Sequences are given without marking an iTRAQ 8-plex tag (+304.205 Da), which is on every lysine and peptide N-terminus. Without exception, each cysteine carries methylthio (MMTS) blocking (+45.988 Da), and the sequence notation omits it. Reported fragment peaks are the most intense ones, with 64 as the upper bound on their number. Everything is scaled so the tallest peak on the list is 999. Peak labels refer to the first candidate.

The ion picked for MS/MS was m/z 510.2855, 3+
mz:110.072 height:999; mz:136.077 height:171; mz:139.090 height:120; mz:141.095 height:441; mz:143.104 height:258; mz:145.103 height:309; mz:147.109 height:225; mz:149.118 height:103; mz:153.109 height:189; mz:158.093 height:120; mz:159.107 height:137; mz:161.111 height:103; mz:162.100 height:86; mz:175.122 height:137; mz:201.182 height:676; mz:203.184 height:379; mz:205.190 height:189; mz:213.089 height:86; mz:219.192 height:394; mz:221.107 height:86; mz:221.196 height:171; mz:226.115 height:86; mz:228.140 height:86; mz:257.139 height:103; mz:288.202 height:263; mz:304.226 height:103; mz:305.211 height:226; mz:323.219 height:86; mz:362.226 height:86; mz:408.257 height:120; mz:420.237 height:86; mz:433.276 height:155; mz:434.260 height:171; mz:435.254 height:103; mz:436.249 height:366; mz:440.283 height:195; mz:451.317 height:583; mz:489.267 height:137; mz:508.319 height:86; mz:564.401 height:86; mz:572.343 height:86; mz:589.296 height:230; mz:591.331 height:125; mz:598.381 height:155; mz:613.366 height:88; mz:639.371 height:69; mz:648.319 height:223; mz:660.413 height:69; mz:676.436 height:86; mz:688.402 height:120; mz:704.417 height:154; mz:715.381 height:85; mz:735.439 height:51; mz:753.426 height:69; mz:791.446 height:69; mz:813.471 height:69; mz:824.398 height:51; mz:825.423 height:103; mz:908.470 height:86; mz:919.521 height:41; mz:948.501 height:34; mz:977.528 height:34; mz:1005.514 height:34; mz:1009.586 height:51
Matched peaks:
| m/z | ion |
|---|---|
| 175.12 | y1 +R |
| 288.20 | y2 +I |
| 589.30 | y5 +GDE |
| 825.42 | y7 +HV |
| 433.28 | b1 +Q |
| 591.33 | b3 +GT |
| 704.42 | b4 +L |
| 158.09 | y1-NH3 |
| 110.07 | immonium H |
| 305.21 | intact tag |
Rank 1: QGTLHVGDEIR, probability 95%
Modified residues: only the fixed ones; Precursor error: +2.3 ppm; Protein: Peripheral plasma membrane protein CASK (CASK, O14936); Position in protein: 527-537; Residues the ladder does not order: G2-T3, H5-V6, G7-E9

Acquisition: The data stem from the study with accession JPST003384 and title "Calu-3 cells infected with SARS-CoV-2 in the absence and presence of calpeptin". Sample species: Homo sapiens. The proteins were cleaved with trypsin. The measurements were made on TripleTOF 5600.